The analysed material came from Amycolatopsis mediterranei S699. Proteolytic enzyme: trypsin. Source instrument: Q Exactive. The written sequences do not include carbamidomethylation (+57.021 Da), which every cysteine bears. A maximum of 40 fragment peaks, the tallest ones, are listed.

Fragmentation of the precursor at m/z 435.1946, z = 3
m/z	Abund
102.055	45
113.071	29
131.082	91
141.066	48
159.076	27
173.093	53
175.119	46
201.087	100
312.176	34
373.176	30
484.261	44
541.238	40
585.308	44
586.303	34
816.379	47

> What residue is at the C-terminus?
R (arginine).

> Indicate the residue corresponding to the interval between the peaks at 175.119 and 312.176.
Here the gap is 137.057, a match for histidine (H) with its residue mass of 137.059.

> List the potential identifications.
GTEAEACTTAHR
Match confidence: 0.99

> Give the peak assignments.
immonium E = 102.055; a2 = 131.082; b2-H2O = 141.066; b2 = 159.076; internal-TA = 173.093; y1 = 175.119; internal-EA = 201.087; y2 = 312.176; y6(2+) = 373.176; y4 = 484.261; y5 = 585.308; y7 = 816.379

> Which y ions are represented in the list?
y1, y2, y4, y5, y6 and y7.